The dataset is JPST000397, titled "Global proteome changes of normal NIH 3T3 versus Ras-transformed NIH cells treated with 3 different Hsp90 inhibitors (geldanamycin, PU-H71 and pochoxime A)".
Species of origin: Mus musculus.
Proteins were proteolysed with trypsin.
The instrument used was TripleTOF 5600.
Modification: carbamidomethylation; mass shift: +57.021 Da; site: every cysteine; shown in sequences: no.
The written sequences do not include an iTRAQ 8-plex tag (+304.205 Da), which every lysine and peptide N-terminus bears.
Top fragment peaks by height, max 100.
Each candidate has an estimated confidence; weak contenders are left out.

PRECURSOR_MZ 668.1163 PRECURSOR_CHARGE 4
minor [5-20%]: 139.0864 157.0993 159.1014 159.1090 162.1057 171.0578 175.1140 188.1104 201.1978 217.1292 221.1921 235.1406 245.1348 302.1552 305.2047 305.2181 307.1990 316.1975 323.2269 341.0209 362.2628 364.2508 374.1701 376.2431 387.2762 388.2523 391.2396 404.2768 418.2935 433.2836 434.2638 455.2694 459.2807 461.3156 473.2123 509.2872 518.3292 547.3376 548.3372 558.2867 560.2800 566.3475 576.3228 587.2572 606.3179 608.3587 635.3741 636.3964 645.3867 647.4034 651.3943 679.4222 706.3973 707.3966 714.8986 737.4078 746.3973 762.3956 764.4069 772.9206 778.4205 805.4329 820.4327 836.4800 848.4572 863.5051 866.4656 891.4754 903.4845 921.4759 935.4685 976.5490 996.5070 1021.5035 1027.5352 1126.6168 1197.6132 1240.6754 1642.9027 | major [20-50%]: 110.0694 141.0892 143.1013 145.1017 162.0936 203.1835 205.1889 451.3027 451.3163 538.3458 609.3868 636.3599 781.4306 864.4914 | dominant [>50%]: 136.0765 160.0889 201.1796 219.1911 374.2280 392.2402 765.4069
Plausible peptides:
1) SPFEVYVDKSQGDASK, 0.99
Chemical formula: C98[13C]21H189N28[15N]3O37 | Calculated monoisotopic mass: 2668.4476 Da | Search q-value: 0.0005
Explained peaks:
ion	m/z
b1	392.2402
b4	765.4069
immonium Y	136.0765
y2	538.3458
b5	864.4914
y3	609.3868
y5	781.4306
y1	451.3163
b3	636.3599
y6-H2O	891.4754
b6	1027.5352
y5-NH3	764.4069
int(VDK)	647.4034
b7	1126.6168
y7	996.5070
int(PFE)	374.1701
y4-NH3	707.3966
a5	836.4800
y10	1642.9027
a4	737.4078
y11^2	903.4845
a1	364.2508
a3	608.3587
y8^2	714.8986
y4-H2O	706.3973